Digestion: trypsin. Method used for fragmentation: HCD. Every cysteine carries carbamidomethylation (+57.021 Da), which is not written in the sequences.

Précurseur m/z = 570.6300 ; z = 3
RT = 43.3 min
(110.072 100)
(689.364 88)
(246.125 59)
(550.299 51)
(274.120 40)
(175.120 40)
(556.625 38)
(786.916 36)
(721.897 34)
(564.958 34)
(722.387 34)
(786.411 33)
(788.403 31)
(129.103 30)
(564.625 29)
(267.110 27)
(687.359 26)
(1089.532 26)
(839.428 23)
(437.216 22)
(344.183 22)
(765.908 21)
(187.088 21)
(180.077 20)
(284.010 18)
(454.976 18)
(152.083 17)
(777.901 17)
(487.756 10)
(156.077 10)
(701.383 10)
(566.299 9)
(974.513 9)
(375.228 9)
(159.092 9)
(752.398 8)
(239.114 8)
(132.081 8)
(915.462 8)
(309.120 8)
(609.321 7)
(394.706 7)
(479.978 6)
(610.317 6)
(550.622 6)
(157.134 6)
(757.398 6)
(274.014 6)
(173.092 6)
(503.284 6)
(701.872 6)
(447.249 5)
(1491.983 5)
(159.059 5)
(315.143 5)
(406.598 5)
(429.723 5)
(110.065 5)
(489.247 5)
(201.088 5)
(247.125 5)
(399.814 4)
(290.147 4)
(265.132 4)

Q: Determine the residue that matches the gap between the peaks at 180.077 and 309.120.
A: With a residue mass of 129.043, glutamate (E) matches the gap of 129.043.

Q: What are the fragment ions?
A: H immonium (110.07), a1 (152.08), internal EA-CO (173.09), y1 (175.12), b1 (180.08), internal EA (201.09), internal TH (239.11), b4++ (247.13), y2 (290.15), b2 (309.12), y5++ (344.18), y6++ (394.71), y3 (437.22), y8++ (487.76), y4 (550.30), precursor-H2O+++ (564.63), precursor-NH3+++ (564.96), y10++ (609.32), y5 (687.36), y12++ (701.38), y13-NH3++ (757.40), y13++ (765.91), y6 (788.40), y8 (974.51), y9 (1089.53)

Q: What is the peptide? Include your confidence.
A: [Acetyl]-HEAIKDSVTHLFDR, probability 0.99

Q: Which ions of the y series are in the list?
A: y1, y2, y3, y4, y5, y6, y8, y9, y10, y12 and y13.